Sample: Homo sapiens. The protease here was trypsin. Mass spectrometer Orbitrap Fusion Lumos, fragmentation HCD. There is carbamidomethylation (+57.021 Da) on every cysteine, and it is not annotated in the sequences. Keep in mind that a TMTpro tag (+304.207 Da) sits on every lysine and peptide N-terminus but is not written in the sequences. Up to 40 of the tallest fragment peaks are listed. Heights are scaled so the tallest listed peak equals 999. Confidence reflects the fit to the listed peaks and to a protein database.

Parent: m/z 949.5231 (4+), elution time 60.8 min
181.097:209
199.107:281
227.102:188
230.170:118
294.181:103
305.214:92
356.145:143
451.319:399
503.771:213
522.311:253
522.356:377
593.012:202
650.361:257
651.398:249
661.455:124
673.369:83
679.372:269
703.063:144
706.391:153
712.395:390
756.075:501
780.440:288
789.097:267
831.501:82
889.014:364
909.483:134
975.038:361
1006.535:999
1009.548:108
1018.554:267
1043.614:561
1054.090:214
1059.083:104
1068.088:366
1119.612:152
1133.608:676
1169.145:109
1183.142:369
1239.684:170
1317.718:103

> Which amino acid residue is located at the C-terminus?
Lysine, written K.

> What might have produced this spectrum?
RVATPVDWKDGDSVMVLPTIPEEEAK - near certain

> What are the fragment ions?
1006.535 (y6), 1133.608 (b15^2), 1043.614 (b7), 756.075 (b15^3), 451.319 (y1), 712.395 (b14^3), 522.356 (y2), 1183.142 (b16^2), 1068.088 (b14^2), 889.014 (b10^2), 975.038 (b12^2), 780.440 (y4), 199.107 (int TP), 679.372 (b13^3), 789.097 (b16^3), 1018.554 (b13^2), 650.361 (b12^3), 522.311 (b7^2), 651.398 (y3), 503.771 (y6^2), 181.097 (int TP-18), 593.012 (b10^3), 227.102 (int PE), 1239.684 (b17^2), 1119.612 (y7), 356.145 (int PEE), 909.483 (y5), 1009.548 (b13-18^2), 1059.083 (b14-18^2), 1317.718 (y9), 305.214 (whole tag), 831.501 (b9^2)

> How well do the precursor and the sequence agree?
Theoretical m/z 949.5259; mass error -3.0 ppm.